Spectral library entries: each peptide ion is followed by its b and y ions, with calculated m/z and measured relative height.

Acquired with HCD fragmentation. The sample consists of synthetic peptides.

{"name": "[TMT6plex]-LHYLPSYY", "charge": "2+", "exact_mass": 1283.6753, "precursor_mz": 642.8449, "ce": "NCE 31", "msms": [[643.377, 999, "b3"], [756.461, 549, "b4"], [529.229, 240, "y4"], [345.145, 150, "y2"], [378.734, 140, "b4 2+"], [470.776, 100, "b6 2+"], [182.081, 30, "y1"], [427.260, 30, "b5 2+"], [432.177, 30, "y3"], [642.313, 30, "y5"], [552.308, 20, "b7 2+"], [940.545, 20, "b6"]]}

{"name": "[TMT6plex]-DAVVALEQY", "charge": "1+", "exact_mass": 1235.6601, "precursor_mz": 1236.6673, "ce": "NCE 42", "msms": [[416.234, 999, "b2"], [515.303, 989, "b3"], [345.197, 539, "b1"], [614.371, 529, "b4"], [685.408, 300, "b5"], [798.492, 30, "b6"], [182.081, 10, "y1"], [927.535, 10, "b7"]]}

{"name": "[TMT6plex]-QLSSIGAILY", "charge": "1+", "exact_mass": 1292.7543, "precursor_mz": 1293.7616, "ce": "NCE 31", "msms": [[886.520, 999, "b7"], [999.604, 669, "b8"], [645.377, 519, "b4"], [815.482, 509, "b6"], [758.461, 400, "b5"], [1112.688, 300, "b9"], [358.229, 260, "b1"], [558.345, 250, "b3"], [471.313, 230, "b2"]]}

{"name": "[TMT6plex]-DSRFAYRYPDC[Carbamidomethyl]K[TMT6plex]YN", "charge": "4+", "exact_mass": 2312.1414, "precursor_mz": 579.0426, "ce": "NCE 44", "msms": [[345.197, 999, "b1"], [294.669, 160, "b3 2+"], [133.061, 120, "y1"], [500.919, 120, "b10 3+"], [485.253, 110, "b6 2+"], [403.722, 90, "b5 2+"], [830.891, 80, "b11 2+"], [432.229, 70, "b2"], [750.875, 70, "b10 2+"], [375.872, 60, "b7 3+"], [813.413, 60, "y4"], [653.382, 50, "y3"], [656.991, 40, "y13 3+"], [928.440, 40, "y5"], [1025.492, 40, "y6"], [368.203, 30, "b4 2+"], [296.124, 20, "y2"], [563.304, 20, "b7 2+"], [693.362, 20, "b9 2+"], [789.882, 20, "y10 2+"], [863.416, 20, "y11 2+"], [969.499, 20, "b6"], [1188.556, 20, "y7"]]}

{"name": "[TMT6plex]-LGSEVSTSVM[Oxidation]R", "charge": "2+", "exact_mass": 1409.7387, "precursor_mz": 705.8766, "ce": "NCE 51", "msms": [[616.350, 999, "b4"], [175.119, 579, "y1"], [487.308, 300, "b3"], [715.419, 280, "b5"], [343.254, 270, "b1"], [400.276, 200, "b2"], [802.451, 170, "b6"], [903.498, 40, "b7"], [990.531, 30, "b8"]]}

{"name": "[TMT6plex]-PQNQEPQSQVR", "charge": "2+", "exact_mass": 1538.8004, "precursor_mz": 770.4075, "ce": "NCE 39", "msms": [[826.426, 999, "b5"], [714.389, 939, "y6"], [175.119, 420, "y1"], [697.383, 420, "b4"], [455.282, 250, "b2"], [569.324, 190, "b3"], [1085.533, 160, "y9"], [843.432, 150, "y7"], [1365.696, 150, "b10"], [1051.537, 110, "b7"], [274.187, 90, "y2"], [1266.628, 80, "b9"], [489.278, 70, "y4"], [971.490, 70, "y8"], [402.246, 60, "y3"], [1213.592, 60, "y10"], [1138.569, 50, "b8"], [923.478, 40, "b6"]]}

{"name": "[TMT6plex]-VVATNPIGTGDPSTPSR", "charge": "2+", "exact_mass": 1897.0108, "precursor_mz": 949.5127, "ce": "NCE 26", "msms": [[644.336, 999, "y6"], [1254.689, 589, "b11"], [714.435, 160, "b5"], [1184.591, 120, "y12"], [329.239, 110, "b1"], [428.307, 100, "b2"], [499.344, 70, "b3"], [600.392, 70, "b4"], [1569.787, 70, "y16"], [924.572, 60, "b7"], [974.454, 50, "y10"], [1470.718, 50, "y15"], [359.204, 40, "y3"], [1298.634, 40, "y13"], [1399.681, 40, "y14"], [816.385, 20, "y8"], [1082.641, 20, "b9"], [1539.822, 20, "b14"], [175.119, 10, "y1"], [981.593, 10, "b8"]]}

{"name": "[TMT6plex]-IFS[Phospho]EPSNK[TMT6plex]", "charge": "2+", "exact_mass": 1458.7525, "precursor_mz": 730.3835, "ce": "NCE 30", "msms": [[674.403, 999, "y4"], [343.254, 679, "b1"], [490.319, 390, "y2"], [803.446, 390, "y5"], [376.276, 270, "y1"], [970.444, 90, "y6"], [786.364, 80, "b4"], [1117.513, 80, "y7"], [577.351, 70, "y3"]]}